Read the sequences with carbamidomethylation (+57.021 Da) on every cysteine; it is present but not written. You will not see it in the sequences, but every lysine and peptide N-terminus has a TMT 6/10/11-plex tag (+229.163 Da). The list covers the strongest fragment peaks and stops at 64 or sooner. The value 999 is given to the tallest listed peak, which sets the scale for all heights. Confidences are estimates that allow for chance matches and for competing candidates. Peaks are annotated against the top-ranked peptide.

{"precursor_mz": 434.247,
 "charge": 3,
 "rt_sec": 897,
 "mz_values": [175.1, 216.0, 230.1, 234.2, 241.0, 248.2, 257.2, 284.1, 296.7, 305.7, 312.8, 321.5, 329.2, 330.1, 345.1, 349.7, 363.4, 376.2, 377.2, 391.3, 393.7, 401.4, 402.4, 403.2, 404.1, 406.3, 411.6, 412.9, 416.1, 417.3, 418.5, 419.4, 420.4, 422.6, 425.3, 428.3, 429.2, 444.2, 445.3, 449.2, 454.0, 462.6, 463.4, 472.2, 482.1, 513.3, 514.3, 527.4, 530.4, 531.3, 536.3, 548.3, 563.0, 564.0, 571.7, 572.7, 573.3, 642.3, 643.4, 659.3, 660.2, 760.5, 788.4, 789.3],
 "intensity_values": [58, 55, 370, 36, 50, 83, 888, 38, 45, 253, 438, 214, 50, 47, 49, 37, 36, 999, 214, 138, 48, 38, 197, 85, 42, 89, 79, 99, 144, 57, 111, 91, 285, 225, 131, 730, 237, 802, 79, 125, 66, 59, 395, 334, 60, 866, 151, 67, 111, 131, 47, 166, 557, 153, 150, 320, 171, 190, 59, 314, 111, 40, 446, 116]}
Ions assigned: 376.2 y1 +K; 513.3 y2 +H; 642.3 y3 +E; 329.2 b1 +V; 444.2 b2 +D; 531.3 b3 +S; 659.3 b4 +Q; 788.4 b5 +E; 463.4 b6++ +H; 416.1 a2; 428.3 p-H2O+++; 377.2 y1 13C; 445.3 b2 13C; 514.3 y2 13C; 643.4 y3 13C; 660.2 b4 13C; 789.3 b5 13C
Call: VDSQEHK
Probability correct: 0.99
Mods: only the fixed ones | Chemical formula: C50[13C]8H95N13[15N]2O18 | Explained intensity: 45% | Taxon: Mus musculus | Observed mass: 1299.719 Da | Order taken from the database: none

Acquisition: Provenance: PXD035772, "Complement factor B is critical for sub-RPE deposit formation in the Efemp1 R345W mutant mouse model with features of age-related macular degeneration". Organism of origin: Mus musculus. The study tests whether alternative complement pathway factor B (Cfb) is needed for sub-RPE deposit formation in Efemp1 R345W knock-in mice, a model with features of age-related macular degeneration. Eye proteomes from aged mice of different genotypes were compared by TMT11 multiplexed quantitative proteomics. All runs are fractions of one pooled labelled sample. Proteolysis: trypsin. Tandem mass spectra were obtained on Orbitrap Fusion Lumos by means of CID fragmentation. Fragment m/z values are accurate only to about 0.5.